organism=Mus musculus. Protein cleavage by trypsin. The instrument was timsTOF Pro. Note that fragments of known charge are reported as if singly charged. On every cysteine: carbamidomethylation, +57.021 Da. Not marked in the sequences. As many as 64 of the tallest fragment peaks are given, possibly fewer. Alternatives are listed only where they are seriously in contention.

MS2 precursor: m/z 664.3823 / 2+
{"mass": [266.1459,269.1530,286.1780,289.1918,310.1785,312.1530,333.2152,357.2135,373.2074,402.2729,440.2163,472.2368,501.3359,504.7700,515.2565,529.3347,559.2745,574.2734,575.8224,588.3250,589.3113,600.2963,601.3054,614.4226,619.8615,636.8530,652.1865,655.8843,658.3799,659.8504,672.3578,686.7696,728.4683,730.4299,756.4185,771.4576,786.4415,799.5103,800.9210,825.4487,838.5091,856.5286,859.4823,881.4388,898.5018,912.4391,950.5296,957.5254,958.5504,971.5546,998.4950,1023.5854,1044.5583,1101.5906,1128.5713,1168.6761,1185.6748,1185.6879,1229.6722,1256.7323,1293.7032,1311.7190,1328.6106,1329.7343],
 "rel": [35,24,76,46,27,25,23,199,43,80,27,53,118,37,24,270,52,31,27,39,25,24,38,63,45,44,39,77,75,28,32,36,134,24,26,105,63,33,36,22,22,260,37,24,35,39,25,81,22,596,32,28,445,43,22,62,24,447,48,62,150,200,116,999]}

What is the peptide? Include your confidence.
AAK[hydroxyisobutyryl]DGANIVIAAK [90%]

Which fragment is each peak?
y3 at 289.1918, b3 at 357.2135, y4 at 402.2729, b4 at 472.2368, y5 at 501.3359, b6 at 600.2963, y6 at 614.4226, y12-18^2 at 619.8615, y7 at 728.4683, y8 at 799.5103, y9 at 856.5286, y10 at 971.5546, y11-17 at 1168.6761, y11 at 1185.6879, y12 at 1256.7323

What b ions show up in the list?
b3, b4 and b6.